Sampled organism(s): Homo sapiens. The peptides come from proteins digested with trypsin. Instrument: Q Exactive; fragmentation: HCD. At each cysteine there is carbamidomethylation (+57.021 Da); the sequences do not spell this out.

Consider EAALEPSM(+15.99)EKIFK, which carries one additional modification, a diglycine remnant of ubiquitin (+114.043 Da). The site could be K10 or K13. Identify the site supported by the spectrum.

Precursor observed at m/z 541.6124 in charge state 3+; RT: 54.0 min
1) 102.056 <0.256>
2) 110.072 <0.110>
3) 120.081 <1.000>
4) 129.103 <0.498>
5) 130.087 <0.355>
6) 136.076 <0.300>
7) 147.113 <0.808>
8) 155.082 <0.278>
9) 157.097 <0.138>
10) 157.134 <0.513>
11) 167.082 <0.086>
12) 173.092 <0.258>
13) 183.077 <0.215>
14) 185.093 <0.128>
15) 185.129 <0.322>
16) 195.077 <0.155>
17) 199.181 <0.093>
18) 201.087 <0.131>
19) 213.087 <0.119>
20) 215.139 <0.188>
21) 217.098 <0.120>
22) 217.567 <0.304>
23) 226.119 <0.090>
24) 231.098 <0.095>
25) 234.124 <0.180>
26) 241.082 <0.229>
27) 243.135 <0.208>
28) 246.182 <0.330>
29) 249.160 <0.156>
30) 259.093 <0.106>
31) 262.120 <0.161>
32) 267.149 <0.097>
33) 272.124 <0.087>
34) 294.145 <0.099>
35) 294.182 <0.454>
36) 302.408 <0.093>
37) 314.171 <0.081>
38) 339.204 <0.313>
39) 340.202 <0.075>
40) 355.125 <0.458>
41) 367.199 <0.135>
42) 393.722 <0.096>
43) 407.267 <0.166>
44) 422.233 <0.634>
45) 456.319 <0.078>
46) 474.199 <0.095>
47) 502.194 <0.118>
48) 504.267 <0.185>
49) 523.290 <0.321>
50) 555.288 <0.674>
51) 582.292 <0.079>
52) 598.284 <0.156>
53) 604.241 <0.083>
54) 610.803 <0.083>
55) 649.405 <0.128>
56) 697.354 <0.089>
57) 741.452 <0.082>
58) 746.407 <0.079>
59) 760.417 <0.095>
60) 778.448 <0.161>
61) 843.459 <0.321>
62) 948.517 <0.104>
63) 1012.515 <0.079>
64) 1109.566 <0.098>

Looking at y1 at 147.113, y2 at 294.182 and y3 at 407.267, the match is with K10, not with K13. So it is K10: EAALEPSM(+15.99)EK(+114.04)IFK.

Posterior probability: 90%
Fragment assignments: {"102.056": "a1", "120.081": "imm F", "129.103": "y1-H2O", "130.087": "y1-NH3", "147.113": "y1", "173.092": "a2", "183.077": "b2-H2O", "201.087": "b2", "272.124": "b3", "294.182": "y2", "314.171": "internal ALE", "367.199": "b4-H2O", "407.267": "y3", "523.290": "y8-CH4SO²⁺", "555.288": "y8²⁺", "610.803": "y9-H2O²⁺", "649.405": "y4", "778.448": "y5", "948.517": "y7-CH4SO", "1012.515": "y7", "1109.566": "y8"}